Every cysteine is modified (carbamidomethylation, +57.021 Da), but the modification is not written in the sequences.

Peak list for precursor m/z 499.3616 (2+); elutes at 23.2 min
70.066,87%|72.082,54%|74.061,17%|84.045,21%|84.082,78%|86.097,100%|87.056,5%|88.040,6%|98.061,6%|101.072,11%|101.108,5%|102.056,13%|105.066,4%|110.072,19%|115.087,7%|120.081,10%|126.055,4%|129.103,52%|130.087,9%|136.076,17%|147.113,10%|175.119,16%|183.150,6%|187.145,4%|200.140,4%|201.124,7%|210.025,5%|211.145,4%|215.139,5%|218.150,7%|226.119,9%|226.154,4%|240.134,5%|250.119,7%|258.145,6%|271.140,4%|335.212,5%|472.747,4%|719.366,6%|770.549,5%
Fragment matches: {"immonium V": 72.082, "immonium K-NH3": 84.082, "immonium L/I": 86.097, "a1": 101.108, "y1-H2O": 129.103, "y1-NH3": 130.087, "y1": 147.113, "y2-H2O": 200.140, "y2-NH3": 201.124, "b2-NH3": 211.145, "y2": 218.150, "y7": 770.549}
Best hit: KVIKLVVAK
Estimated probability: 90%
Theoretical neutral mass: 996.7059 Da | Mass error: +2.7 ppm | Share of listed intensity explained: 52% | Bonds covered: 3 of 8 | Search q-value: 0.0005 | Precursor neutral mass: 996.709 Da | Order not fixed by the main ion series: K1-V2, I3-V7

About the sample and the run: The proteins underwent trypsin digestion. Peptides were fragmented with HCD and the spectra were recorded on Q Exactive HF.